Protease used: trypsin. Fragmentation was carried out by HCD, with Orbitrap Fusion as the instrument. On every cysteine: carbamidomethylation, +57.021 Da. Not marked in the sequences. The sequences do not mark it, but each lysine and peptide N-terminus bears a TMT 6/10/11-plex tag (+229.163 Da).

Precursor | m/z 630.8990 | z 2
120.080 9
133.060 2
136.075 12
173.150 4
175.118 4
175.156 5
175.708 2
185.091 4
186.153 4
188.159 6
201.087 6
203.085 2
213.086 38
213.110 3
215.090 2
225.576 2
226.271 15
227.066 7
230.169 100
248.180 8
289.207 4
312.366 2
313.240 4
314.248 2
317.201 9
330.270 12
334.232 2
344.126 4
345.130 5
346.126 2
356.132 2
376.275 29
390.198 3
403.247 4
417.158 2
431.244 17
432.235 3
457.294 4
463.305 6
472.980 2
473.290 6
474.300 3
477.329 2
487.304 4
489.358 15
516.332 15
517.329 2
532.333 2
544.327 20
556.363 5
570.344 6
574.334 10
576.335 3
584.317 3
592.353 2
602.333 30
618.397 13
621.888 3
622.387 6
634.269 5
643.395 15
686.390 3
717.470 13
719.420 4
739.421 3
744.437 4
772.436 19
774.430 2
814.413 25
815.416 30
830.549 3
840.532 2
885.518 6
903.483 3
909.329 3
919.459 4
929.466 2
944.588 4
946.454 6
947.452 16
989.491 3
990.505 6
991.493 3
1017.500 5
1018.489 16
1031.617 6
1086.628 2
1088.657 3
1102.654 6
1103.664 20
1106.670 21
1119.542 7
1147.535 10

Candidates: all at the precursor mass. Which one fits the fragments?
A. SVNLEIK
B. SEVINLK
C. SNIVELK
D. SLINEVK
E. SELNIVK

Result: C, SNIVELK.

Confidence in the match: very strong
Ions assigned: 376.28 (y(1)) | 489.36 (y(2)) | 618.40 (y(3)) | 717.47 (y(4)) | 830.55 (y(5)) | 944.59 (y(6)) | 317.20 (b(1)) | 431.24 (b(2)) | 544.33 (b(3)) | 643.40 (b(4)) | 772.44 (b(5)) | 885.52 (b(6)) | 289.21 (a(1)) | 403.25 (a(2)) | 516.33 (a(3)) | 744.44 (a(5)) | 621.89 (prec-H2O(2+)) | 622.39 (prec-NH3(2+)) | 230.17 (intact tag)